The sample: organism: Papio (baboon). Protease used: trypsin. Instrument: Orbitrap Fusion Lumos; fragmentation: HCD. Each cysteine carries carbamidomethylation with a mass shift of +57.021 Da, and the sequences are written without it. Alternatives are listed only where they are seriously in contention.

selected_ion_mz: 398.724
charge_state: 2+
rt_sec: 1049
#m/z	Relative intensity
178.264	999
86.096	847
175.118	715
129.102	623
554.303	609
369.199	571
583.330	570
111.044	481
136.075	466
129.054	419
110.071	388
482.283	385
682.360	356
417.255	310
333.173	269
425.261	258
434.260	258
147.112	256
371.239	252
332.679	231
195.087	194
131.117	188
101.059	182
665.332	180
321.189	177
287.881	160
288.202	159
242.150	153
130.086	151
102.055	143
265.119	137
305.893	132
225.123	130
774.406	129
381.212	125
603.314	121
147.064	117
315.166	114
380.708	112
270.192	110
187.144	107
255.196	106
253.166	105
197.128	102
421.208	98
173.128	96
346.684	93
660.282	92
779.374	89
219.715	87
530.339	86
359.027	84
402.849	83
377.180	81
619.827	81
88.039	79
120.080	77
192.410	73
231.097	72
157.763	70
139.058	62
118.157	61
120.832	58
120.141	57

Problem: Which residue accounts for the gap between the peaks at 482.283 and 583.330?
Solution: Gap of 101.047 observed, consistent with residue mass 101.048 for threonine (T).

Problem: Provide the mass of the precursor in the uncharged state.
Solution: 795.433 Da, where the mass equals 2 times (m/z − 1.00728).

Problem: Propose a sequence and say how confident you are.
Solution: GGVTLGHR
Certainty: high, 90%
Alternatives: none found

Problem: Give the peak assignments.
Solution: 86.096 is Imm-L/I, 175.118 is y1, 369.199 is y3, 583.330 is y5, 110.071 is Imm-H, 482.283 is y4, 315.166 is b4
Probably co-isolated: KYEDEINKR (3+), giving 417.255 is y3, 421.208 is b3, 530.339 is y4, 774.406 is y6